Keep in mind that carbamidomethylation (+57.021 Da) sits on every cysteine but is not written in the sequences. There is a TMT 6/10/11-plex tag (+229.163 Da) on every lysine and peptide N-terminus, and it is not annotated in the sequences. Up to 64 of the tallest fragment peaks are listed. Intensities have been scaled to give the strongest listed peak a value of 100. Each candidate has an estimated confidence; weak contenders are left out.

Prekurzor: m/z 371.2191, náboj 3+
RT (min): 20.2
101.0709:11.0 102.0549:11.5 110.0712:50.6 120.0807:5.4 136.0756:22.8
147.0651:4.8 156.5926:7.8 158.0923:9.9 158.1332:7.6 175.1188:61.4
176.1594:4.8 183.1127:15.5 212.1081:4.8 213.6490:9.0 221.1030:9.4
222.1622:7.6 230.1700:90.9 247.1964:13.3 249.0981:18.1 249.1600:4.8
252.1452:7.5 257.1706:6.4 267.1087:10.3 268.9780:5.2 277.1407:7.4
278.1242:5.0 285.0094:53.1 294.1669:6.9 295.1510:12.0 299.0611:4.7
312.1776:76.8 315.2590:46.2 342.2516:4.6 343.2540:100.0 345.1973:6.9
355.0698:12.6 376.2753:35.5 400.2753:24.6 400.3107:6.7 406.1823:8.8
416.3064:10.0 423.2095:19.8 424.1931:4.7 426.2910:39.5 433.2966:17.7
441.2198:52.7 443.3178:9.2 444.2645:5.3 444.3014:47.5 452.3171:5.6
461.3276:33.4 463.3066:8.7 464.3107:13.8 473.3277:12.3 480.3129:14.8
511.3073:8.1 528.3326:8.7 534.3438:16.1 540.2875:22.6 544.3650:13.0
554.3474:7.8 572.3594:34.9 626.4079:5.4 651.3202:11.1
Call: LTQVEHR (prob. 99%)
Modified residues: only the fixed ones | Elemental formula: C45[13C]4H83N14[15N]O14 | Calculated monoisotopic mass: 1110.6348 Da | Precursor error: +0.6 ppm | Bond coverage: 6 of 6 | From protein: Pigment epithelium-derived factor (SERPINF1, Q95121) | Location: 351-357 | Precursor neutral mass: 1110.635 Da | Residues the ladder does not order: none
Annotation:
ion	m/z
y1 +R	175.1188
y2 +H	312.1776
y2++	156.5926
y3 +E	441.2198
y4 +V	540.2875
b1 +L	343.2540
b2 +T	444.3014
b3 +Q	572.3594
y1-NH3	158.0923
y2-H2O	294.1669
y2-NH3	295.1510
y3-H2O	423.2095
y3-NH3	424.1931
y3-H2O++	212.1081
y5-NH3	651.3202
b2-H2O	426.2910
b3-H2O	554.3474
a1	315.2590
a2	416.3064
a3	544.3650
internal EH-H2O	249.0981
internal EH	267.1087
imm Q	101.0709
imm E	102.0549
imm H	110.0712
whole tag	230.1700

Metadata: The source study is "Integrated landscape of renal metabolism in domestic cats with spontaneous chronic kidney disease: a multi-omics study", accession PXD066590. The analysed material came from Felis catus. Recorded for this sample: material: kidney medulla. Digest: trypsin. Source instrument: Orbitrap Fusion Lumos.